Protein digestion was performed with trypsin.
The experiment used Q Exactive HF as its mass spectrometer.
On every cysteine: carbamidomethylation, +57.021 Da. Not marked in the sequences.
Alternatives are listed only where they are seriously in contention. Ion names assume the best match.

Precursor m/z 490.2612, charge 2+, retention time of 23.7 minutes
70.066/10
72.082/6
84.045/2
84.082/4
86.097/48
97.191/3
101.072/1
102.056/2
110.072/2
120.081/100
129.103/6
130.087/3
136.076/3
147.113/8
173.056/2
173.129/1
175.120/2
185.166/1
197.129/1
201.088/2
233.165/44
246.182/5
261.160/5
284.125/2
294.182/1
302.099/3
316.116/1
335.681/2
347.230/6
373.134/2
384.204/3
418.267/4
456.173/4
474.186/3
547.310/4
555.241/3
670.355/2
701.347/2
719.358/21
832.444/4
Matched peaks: 147.113: y1 | 246.182: y2 | 347.230: y3 | 418.267: y4 | 547.310: y5 | 719.358: y7 | 832.444: y8 | 261.160: b2 | 129.103: y1-H2O | 130.087: y1-NH3 | 701.347: y7-H2O | 233.165: a2 | 173.056: GD internal | 201.088: EA internal | 302.099: GDE internal | 316.116: DEA internal | 373.134: GDEA internal | 72.082: imm(V) | 84.045: imm(E-H2O) | 84.082: imm(K-NH3) | 86.097: imm(L/I) | 102.056: imm(E) | 120.081: imm(F)
Assignment: FLGDEATVK
Estimated confidence: 99%
Modifications: none
Error: +5.7 ppm
Observed mass: 978.508 Da